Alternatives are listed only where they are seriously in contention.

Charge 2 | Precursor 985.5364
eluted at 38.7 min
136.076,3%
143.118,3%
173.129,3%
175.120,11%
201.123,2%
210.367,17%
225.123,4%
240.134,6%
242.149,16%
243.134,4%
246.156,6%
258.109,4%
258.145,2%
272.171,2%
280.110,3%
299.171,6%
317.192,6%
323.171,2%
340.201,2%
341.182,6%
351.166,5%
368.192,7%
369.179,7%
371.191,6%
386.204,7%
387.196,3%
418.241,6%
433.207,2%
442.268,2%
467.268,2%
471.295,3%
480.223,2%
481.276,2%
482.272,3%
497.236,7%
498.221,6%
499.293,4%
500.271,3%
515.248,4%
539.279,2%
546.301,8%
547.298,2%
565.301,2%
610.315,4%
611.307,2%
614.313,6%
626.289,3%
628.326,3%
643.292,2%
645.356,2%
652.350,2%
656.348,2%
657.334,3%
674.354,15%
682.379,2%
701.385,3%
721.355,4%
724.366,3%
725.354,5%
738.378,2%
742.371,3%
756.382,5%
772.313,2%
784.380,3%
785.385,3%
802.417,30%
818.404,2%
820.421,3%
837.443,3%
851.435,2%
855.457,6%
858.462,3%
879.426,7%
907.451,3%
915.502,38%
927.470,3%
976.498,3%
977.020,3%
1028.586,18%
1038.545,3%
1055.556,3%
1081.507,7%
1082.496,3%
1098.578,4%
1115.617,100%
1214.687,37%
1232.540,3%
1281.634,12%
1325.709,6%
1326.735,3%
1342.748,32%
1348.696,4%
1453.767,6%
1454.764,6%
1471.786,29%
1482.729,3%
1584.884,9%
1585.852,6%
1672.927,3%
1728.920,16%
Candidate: LQGSLEQVSLLQQQTAAR
Match confidence: firm
Precursor error: -0.5 ppm | Matched intensity: 72% | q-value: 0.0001 | Protein: Uncharacterized protein (TGGT1_254570, S7VVM5) | Taxon: Toxoplasma gondii | Stretches of unproven order: L1-Q2
Ions assigned:
175.120,y1
246.156,y2
317.192,y3
418.241,y4
546.301,y5
674.354,y6
802.417,y7
915.502,y8
1028.586,y9
1115.617,y10
1214.687,y11
1342.748,y12
1471.786,y13
1584.884,y14
1728.920,y16
242.149,b2
299.171,b3
386.204,b4
499.293,b5
628.326,b6
756.382,b7
855.457,b8
656.348,y6-H2O
657.334,y6-NH3
785.385,y7-NH3
1098.578,y10-NH3
1325.709,y12-NH3
1453.767,y13-H2O
1454.764,y13-NH3
225.123,b2-NH3
368.192,b4-H2O
369.179,b4-NH3
481.276,b5-H2O
610.315,b6-H2O
611.307,b6-NH3
738.378,b7-H2O
837.443,b8-H2O
1038.545,b10-NH3
471.295,a5
977.020,p-NH3^2
173.129,internal SL-CO
201.123,internal SL
240.134,internal GSL-H2O
243.134,internal LE
258.109,internal EQ
258.145,internal GSL
371.191,internal LEQ
442.268,internal SLLQ

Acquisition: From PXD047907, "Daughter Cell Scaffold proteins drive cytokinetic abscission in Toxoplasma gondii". The biological material was derived from Toxoplasma gondii GT1. Sample conditions: material: tachyzoites. The proteins underwent trypsin digestion. What were the spectra measured on? Q Exactive.